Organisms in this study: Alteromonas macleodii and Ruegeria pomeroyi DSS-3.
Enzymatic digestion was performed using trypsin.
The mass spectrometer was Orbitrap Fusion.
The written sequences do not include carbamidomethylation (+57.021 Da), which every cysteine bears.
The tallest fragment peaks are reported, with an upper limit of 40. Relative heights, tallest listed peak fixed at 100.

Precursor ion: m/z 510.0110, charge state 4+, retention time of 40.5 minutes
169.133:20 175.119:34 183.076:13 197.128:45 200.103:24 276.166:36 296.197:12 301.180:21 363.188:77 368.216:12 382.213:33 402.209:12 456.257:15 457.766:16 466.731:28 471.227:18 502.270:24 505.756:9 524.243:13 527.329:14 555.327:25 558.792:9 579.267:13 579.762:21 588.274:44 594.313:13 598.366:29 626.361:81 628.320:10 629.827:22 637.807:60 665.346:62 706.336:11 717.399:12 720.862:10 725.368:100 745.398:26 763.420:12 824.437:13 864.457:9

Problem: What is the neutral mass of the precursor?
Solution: The value is 2036.015 Da, the product of (m/z − 1.00728) and 4.

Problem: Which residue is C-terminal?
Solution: The residue is arginine (R).

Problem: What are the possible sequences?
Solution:
1) RIEGVAHVQDESDRNGVR: 0.99

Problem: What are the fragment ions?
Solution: {"175.119": "y1", "301.180": "y5 2+", "382.213": "b7 2+", "402.209": "y7 2+", "456.257": "b4", "466.731": "y8 2+", "471.227": "y12 3+", "505.756": "precursor-NH3 4+", "524.243": "y9 2+", "527.329": "a5", "555.327": "b5", "579.267": "y10-H2O 2+", "579.762": "y10-NH3 2+", "588.274": "y10 2+", "598.366": "a6", "626.361": "b6", "637.807": "y11 2+", "706.336": "y12 2+", "763.420": "b7"}
Probably co-isolated: VPVPGPQNGR, charge 2, m/z 510.78; its peaks: b2 197.128, b3 296.197, y6 628.320, y7 725.368, y8 824.437